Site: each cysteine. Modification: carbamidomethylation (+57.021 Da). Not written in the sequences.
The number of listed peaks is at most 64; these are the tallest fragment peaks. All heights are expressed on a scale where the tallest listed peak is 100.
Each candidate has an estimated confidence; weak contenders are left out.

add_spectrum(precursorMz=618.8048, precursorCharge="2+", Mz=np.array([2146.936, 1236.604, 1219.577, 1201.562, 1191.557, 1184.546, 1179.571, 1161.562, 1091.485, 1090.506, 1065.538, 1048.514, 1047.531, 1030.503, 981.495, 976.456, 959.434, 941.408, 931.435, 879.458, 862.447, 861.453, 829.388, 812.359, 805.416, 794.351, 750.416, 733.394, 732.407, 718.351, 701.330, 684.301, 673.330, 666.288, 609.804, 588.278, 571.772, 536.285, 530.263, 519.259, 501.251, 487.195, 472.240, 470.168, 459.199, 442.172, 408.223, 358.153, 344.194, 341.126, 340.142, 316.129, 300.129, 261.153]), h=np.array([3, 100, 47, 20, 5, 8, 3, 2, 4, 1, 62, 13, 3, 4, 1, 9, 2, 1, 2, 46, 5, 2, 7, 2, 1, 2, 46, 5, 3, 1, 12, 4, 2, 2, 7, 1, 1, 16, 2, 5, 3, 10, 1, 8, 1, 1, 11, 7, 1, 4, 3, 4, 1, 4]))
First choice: GNWEK[hydroxyisobutyryl]QFNK (good)
Precursor error: +1.3 ppm | Share of listed intensity explained: 77% | Bonds covered: 8 of 8 | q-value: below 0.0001 | Residues the ladder does not order: none
Assignments:
261.153 → y2
316.129 → int. WE
340.142 → b3-H2O
341.126 → b3-NH3
358.153 → b3
408.223 → y3
459.199 → a4
470.168 → b4-NH3
472.240 → int. EK[hydroxyisobutyryl]Q
487.195 → b4
519.259 → y4-NH3
530.263 → int. WEK[hydroxyisobutyryl]
536.285 → y4
609.804 → p-H2O++
673.330 → a5
684.301 → b5-NH3
701.330 → b5
733.394 → y5-NH3
750.416 → y5
812.359 → b6-NH3
829.388 → b6
861.453 → y6-H2O
879.458 → y6
959.434 → b7-NH3
976.456 → b7
1047.531 → y7-H2O
1048.514 → y7-NH3
1065.538 → y7
1090.506 → b8
1161.562 → y8-H2O
1179.571 → y8
1236.604 → p

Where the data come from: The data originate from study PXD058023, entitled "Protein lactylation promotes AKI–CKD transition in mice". This one is from Mus musculus. The sample: material: kidney. The digest was prepared with trypsin. Tandem mass spectra were obtained on timsTOF Pro. The peak lists were processed by MaxQuant, which moves fragments of known charge to their 1+ m/z.